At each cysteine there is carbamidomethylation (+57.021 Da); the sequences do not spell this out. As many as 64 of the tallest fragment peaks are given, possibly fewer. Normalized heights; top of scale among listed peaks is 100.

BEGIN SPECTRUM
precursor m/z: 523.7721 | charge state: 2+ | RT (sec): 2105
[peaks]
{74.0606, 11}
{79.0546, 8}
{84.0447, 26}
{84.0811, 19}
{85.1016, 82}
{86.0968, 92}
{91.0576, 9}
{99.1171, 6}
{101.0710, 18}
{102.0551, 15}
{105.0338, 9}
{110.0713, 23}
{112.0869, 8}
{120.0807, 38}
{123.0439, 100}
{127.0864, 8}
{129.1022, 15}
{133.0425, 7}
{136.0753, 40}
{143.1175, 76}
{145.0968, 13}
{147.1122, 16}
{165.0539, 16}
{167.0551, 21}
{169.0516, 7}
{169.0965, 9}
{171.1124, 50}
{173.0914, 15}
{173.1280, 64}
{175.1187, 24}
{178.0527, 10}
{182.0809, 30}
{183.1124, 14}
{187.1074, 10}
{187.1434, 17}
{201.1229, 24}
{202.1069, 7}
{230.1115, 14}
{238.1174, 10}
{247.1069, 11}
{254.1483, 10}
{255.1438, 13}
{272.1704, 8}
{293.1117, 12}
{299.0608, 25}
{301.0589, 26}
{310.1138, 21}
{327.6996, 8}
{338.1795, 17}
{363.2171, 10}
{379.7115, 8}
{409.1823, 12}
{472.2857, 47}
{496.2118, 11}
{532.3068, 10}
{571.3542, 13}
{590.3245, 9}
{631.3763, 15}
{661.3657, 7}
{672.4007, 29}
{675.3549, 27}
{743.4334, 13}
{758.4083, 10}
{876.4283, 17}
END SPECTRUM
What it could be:
- AVSNPFQQR (confidence 0.90)
Modifications: none
Formula: C45H71N15O14
Monoisotopic mass: 1045.5305 Da
Mass error: -0.8 ppm
Explained intensity: 22%
Cleavages seen: 3 of 8
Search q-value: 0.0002
Taxon: Homo sapiens
Observed mass: 1045.530 Da
Order not shown by the fragments: A1-V2, S3-N4, P5-Q8
Identified fragments: y1 at 175.1187; y5 at 675.3549; y5++ at 338.1795; y7 at 876.4283; b2 at 171.1124; a2 at 143.1175; immonium Q-NH3 at 84.0447; immonium Q at 101.0710; immonium R-NH3 at 112.0869; immonium F at 120.0807

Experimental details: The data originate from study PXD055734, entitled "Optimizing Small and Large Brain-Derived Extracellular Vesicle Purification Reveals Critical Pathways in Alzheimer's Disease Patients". Species of origin: Homo sapiens. The sample: material: brain-derived extracellular vesicles (prefrontal cortex, post-mortem); clinical group: Alzheimer's disease; extract: enriched-small extracellular vesicles; brain dissociation enzyme: collagenase. The proteins had been digested by trypsin. The instrument was Q Exactive, and the fragmentation method was HCD.